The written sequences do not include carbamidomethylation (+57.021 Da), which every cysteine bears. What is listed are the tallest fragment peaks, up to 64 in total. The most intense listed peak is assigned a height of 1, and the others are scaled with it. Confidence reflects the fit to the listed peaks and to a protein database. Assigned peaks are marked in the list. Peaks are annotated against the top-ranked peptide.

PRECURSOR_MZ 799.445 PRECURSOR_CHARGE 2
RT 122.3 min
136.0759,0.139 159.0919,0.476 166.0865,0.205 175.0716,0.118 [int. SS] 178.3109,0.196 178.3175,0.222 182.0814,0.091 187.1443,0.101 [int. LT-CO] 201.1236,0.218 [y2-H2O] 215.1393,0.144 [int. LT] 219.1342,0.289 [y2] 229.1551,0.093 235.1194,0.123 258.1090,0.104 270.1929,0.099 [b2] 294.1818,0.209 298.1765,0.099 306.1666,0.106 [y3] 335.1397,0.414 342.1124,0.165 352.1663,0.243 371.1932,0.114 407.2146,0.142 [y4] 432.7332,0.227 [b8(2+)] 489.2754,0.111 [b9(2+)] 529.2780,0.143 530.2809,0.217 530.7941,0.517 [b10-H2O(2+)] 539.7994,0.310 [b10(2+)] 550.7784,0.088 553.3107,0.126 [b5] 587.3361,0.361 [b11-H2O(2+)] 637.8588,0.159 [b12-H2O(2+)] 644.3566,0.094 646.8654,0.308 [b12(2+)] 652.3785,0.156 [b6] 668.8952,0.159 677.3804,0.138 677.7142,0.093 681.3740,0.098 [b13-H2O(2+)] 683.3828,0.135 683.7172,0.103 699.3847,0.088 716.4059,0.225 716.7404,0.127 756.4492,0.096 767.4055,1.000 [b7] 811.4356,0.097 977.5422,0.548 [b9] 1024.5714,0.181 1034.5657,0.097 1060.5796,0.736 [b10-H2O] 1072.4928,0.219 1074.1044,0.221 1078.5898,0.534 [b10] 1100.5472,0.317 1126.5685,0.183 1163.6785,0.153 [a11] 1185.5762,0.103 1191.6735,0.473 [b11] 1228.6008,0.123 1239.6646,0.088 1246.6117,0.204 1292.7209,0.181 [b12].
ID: RIPADVDPLTITSSL (99%)
Modified residues: none
Theoretical neutral mass: 1596.8723 Da
Share of listed intensity explained: 53%
Precursor neutral mass: 1596.875 Da
Residues the ladder does not order: R1-I2, P3-D5, S14-L15

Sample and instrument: Sample organism: Homo sapiens. Recorded for this sample: method: Orbitrap Fusion Lumos, chymotrypsin digest, EThcD. Proteins were cut into peptides with chymotrypsin. MS2 fragmentation method: HCD.